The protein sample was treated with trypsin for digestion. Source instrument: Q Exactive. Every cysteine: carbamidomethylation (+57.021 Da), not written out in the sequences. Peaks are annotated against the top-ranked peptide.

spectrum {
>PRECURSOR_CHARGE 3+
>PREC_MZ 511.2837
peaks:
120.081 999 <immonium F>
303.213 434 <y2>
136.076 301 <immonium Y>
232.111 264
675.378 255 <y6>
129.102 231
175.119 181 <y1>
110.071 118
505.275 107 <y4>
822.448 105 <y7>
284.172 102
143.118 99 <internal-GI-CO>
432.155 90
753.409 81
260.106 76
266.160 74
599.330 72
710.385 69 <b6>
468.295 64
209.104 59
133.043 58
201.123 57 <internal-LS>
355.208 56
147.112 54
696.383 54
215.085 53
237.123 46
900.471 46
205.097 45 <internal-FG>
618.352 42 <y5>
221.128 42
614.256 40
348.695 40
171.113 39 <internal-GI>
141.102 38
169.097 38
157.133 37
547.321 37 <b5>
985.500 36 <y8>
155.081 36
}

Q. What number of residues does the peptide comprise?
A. Its length is 13 residues.

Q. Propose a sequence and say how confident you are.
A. KFGITYFGLSDKR (probable)

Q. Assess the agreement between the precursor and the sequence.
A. Theoretical m/z = 511.2804, thus error = +6.4 ppm.

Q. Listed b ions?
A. b5 and b6.

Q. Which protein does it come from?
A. 3-isopropylmalate dehydratase (leu-2, Q7RZ87), residues 104 to 116.

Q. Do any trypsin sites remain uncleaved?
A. The sequence shows 2: after K1 and K12.